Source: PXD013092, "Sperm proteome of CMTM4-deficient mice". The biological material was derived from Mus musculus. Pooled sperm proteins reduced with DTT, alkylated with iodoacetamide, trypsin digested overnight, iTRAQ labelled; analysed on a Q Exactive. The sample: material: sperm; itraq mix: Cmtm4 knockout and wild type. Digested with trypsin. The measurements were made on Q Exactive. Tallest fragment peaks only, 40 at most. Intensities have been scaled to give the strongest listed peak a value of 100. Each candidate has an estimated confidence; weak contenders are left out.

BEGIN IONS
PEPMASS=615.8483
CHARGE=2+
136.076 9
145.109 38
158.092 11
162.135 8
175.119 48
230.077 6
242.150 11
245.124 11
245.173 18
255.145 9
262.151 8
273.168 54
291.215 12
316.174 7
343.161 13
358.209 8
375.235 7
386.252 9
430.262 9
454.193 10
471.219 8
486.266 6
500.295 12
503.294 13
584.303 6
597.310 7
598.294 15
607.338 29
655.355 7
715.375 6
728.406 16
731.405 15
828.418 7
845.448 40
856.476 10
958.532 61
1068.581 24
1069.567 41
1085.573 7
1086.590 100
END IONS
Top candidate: (+144.10)-QINDIQLSR
Assignment confidence: almost certain
Modified residues: an iTRAQ 4-plex tag on the N-terminus; Mass error: -2.4 ppm; Explained intensity: 64%; Precursor neutral mass: 1229.682 Da; Order not fixed by the main ion series: D4-I5
Matched peaks:
  145.109 cleaved tag
  158.092 y1-NH3+
  175.119 y1+
  230.077 int(ND)
  242.150 int(IQ)
  245.124 y2-NH3+
  245.173 a1+
  262.151 y2+
  273.168 b1+
  343.161 int(IND)
  358.209 y3-NH3+
  375.235 y3+
  386.252 b2+
  471.219 int(NDIQ)
  486.266 y4-NH3+
  500.295 b3+
  503.294 y4+
  597.310 b4-H2O+
  598.294 b4-NH3+
  607.338 precursor-NH3++
  728.406 b5+
  731.405 y6+
  828.418 y7-NH3+
  845.448 y7+
  958.532 y8+